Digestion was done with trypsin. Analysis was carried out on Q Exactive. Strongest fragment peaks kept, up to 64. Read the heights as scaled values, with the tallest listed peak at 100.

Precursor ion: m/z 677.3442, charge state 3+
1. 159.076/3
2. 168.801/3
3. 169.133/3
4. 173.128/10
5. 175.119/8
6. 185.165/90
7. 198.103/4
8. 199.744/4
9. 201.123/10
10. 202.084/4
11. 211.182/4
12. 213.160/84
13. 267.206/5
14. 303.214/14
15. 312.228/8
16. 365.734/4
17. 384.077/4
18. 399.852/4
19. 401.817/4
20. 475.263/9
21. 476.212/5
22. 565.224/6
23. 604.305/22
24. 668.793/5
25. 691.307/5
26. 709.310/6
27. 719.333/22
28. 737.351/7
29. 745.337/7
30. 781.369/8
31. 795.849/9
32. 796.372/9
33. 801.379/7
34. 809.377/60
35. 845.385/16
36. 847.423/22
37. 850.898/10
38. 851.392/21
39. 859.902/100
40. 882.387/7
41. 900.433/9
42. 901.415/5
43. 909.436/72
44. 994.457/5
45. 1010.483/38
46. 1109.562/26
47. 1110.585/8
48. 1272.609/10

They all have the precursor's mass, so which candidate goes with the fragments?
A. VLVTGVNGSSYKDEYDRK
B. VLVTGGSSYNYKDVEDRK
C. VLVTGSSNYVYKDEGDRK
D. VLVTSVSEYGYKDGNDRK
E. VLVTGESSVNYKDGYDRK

C - VLVTGSSNYVYKDEGDRK.

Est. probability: 99%
Peak assignments: 159.076 -> internal TG, 173.128 -> internal VT-CO, 185.165 -> a2, 201.123 -> internal VT, 202.084 -> internal SN, 213.160 -> b2, 303.214 -> y2, 312.228 -> b3, 475.263 -> y4, 604.305 -> y5, 719.333 -> y6, 737.351 -> y12^2, 809.377 -> y14^2, 847.423 -> y7, 850.898 -> y15-H2O^2, 851.392 -> y15-NH3^2, 859.902 -> y15^2, 900.433 -> y16-H2O^2, 909.436 -> y16^2, 1010.483 -> y8, 1109.562 -> y9, 1272.609 -> y10